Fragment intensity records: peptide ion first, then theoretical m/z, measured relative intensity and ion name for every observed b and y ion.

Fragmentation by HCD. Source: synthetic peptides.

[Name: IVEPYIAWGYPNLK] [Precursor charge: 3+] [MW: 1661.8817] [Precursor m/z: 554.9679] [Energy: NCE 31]
mass, I(rel), ion
147.113, 17, y1
213.160, 27, b2
236.150, 2, y4^2+
260.197, 23, y2
317.682, 4, y5^2+
342.202, 21, b3
439.232, 38, y7^2+
471.293, 100, y4
602.318, 34, b5
612.824, 2, y10^2+
634.356, 25, y5
661.351, 3, y11^2+
691.377, 99, y6
715.403, 9, b6
786.440, 10, b7
877.457, 44, y7
948.494, 25, y8
1061.578, 9, y9
1224.641, 1, y10
$$$$

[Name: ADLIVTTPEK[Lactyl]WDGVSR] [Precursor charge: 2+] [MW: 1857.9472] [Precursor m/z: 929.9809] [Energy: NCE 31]
mass, I(rel), ion
175.119, 29, y1
187.071, 15, b2
262.151, 9, y2
300.155, 100, b3
413.239, 56, b4
418.241, 38, y4
512.308, 7, b5
533.268, 9, y5
573.283, 15, y9^2+
623.807, 4, y10^2+
674.331, 1, y11^2+
714.403, 4, b7
719.347, 12, y6
780.407, 1, y13^2+
919.463, 12, y7
1145.559, 100, y9
1246.606, 48, y10
1347.654, 60, y11
1446.722, 27, y12
1498.742, 2, b13
1559.806, 5, y13
$$$$

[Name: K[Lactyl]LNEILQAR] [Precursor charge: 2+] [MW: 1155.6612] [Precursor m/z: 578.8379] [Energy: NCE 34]
mass, I(rel), ion
175.119, 11, y1
246.156, 6, y2
314.207, 12, b2
374.215, 7, y3
428.250, 9, b3
487.299, 23, y4
557.293, 5, b4
600.383, 20, y5
670.377, 2, b5
729.425, 20, y6
843.468, 100, y7
956.552, 28, y8
$$$$

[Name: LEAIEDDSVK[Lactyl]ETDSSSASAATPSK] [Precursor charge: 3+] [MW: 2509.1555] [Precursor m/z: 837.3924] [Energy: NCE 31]
mass, I(rel), ion
147.113, 29, y1
234.145, 15, y2
243.134, 43, b2
314.171, 57, b3
331.198, 100, y3
427.255, 20, b4
432.245, 45, y4
497.246, 2, y11^2+
503.282, 14, y5
586.788, 5, b10^2+
651.309, 3, b11^2+
661.352, 41, y7
671.325, 4, b6
732.389, 21, y8
819.421, 43, y9
846.378, 1, b15^2+
873.384, 9, b8
906.453, 22, y10
972.452, 7, b9
993.485, 17, y11
1042.461, 2, y20^2+
1090.490, 5, b21^2+
1108.512, 24, y12
1172.568, 4, b10
1209.559, 18, y13
1301.611, 3, b11
1338.602, 8, y14
1402.658, 1, b12
1517.685, 1, b13
1538.718, 2, y15
1604.717, 1, b14
1778.781, 1, b16
$$$$

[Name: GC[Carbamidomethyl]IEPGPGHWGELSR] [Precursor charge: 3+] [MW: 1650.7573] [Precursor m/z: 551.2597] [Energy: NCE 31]
mass, I(rel), ion
175.119, 18, y1
218.059, 56, b2
262.151, 4, y2
281.153, 1, y5^2+
331.143, 13, b3
374.193, 1, y6^2+
375.235, 6, y3
442.722, 6, y7^2+
460.186, 4, b4
471.233, 5, y8^2+
504.278, 1, y4
519.759, 20, y9^2+
548.270, 26, y10^2+
557.239, 4, b5
561.299, 16, y5
596.797, 100, y11^2+
614.260, 16, b6
661.318, 3, y12^2+
711.313, 1, b7
717.860, 2, y13^2+
747.378, 20, y6
884.437, 4, y7
905.393, 1, b9
941.459, 4, y8
1038.512, 4, y9
1095.533, 3, y10
1192.586, 3, y11
$$$$

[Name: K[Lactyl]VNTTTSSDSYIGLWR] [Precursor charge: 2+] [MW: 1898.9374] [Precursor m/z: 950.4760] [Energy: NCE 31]
mass, I(rel), ion
175.119, 82, y1
300.192, 100, b2
361.198, 53, y2
414.235, 62, b3
474.282, 27, y3
515.282, 31, b4
531.304, 75, y4
547.254, 8, b10^2+
616.330, 17, b5
644.388, 35, y5
693.338, 20, y12^2+
807.451, 18, y6
850.418, 1, y15^2+
863.420, 4, b15^2+
891.442, 1, b8
894.483, 46, y7
1009.510, 10, y8
1093.501, 2, b10
1096.542, 39, y9
1183.574, 78, y10
1256.564, 1, b11
1284.622, 86, y11
1369.648, 2, b12
1385.670, 49, y12
1426.670, 2, b13
1486.717, 24, y13
1539.754, 5, b14
1600.760, 69, y14
1699.829, 6, y15
1725.833, 6, b15
$$$$

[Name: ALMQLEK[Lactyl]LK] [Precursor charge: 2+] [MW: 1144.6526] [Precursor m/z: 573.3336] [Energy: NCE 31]
mass, I(rel), ion
147.113, 44, y1
185.128, 84, b2
260.197, 23, y2
316.169, 17, b3
351.723, 2, y5^2+
415.753, 2, y6^2+
443.739, 2, b7^2+
444.228, 2, b4
460.313, 30, y3
481.273, 13, y7^2+
537.815, 2, y8^2+
589.356, 65, y4
702.440, 100, y5
830.498, 62, y6
886.470, 1, b7
961.539, 70, y7
$$$$

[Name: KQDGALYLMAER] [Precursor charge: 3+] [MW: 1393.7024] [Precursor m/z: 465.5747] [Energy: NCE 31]
mass, I(rel), ion
175.119, 100, y1
188.103, 7, y3^2+
253.623, 13, y4^2+
257.161, 5, b2
304.162, 16, y2
310.165, 12, y5^2+
375.199, 50, y3
388.701, 1, b7^2+
391.697, 2, y6^2+
429.209, 18, b4
448.239, 72, y7^2+
500.246, 22, b5
506.239, 92, y4
512.268, 1, y9^2+
613.330, 37, b6
619.323, 45, y5
776.394, 38, b7
782.387, 10, y6
889.478, 10, b8
$$$$

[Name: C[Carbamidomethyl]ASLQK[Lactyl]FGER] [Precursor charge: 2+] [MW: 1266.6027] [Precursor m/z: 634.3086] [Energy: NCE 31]
mass, I(rel), ion
175.119, 27, y1
304.162, 5, y2
361.183, 28, y3
418.717, 6, y6^2+
475.259, 3, y7^2+
482.731, 1, b8^2+
508.251, 45, y4
518.775, 1, y8^2+
560.250, 1, b5
708.367, 48, y5
760.366, 1, b6
836.426, 83, y6
949.510, 30, y7
964.456, 1, b8
1036.542, 100, y8
1093.498, 1, b9
1107.579, 10, y9
$$$$

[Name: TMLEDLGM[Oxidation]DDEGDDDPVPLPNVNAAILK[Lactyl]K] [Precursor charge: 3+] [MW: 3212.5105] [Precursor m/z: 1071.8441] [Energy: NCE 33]
mass, I(rel), ion
147.113, 19, y1
233.095, 26, b2
346.180, 9, b3
347.229, 28, y2
460.313, 28, y3
475.222, 6, b4
570.343, 78, y10^2+
573.397, 14, y4
590.249, 7, b5
644.434, 24, y5
675.411, 12, y12^2+
703.333, 11, b6
715.471, 15, y6
829.514, 28, y7
928.583, 26, y8
1042.625, 12, y9
1137.444, 7, b10
1139.678, 100, y10
1252.762, 10, y11
1312.642, 11, y24^2+
1349.815, 79, y12
1668.589, 10, b15
$$$$